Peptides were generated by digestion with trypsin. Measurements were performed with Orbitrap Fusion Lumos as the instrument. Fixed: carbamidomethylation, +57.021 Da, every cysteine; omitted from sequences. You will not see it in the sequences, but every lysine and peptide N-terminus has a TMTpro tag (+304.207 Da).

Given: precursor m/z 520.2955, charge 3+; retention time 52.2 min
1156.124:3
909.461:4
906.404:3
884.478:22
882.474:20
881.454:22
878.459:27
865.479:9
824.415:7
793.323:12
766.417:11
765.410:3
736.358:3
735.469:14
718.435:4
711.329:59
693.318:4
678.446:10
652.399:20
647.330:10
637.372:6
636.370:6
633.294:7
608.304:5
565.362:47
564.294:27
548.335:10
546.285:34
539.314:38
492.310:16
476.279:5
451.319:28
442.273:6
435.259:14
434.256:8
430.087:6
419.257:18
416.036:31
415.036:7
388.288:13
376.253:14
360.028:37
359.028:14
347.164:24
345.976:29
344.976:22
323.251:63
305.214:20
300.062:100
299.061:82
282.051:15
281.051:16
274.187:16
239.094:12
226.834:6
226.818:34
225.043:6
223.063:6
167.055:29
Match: DGSM[Oxidation]IGLNK
Chance of being right: 0.99
Mods: oxidation on M4
Formula: C54[13C]14H117N13[15N]4O21S
Calculated monoisotopic mass: 1557.8682 Da
Precursor error: -2.2 ppm
Intensity explained: 24%
Bonds covered: 6 of 8
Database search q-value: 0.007
Precursor neutral mass: 1557.865 Da
Residues the ladder does not order: D1-S3
Assigned peaks:
tag ion: 305.214
y1: 451.319
b3-H2O: 546.285
y2-NH3: 548.335
b3: 564.294
y2: 565.362
b4-CH4SO: 647.330
y3: 678.446
b4-H2O: 693.318
b4: 711.329
y4-NH3: 718.435
y4: 735.469
b5: 824.415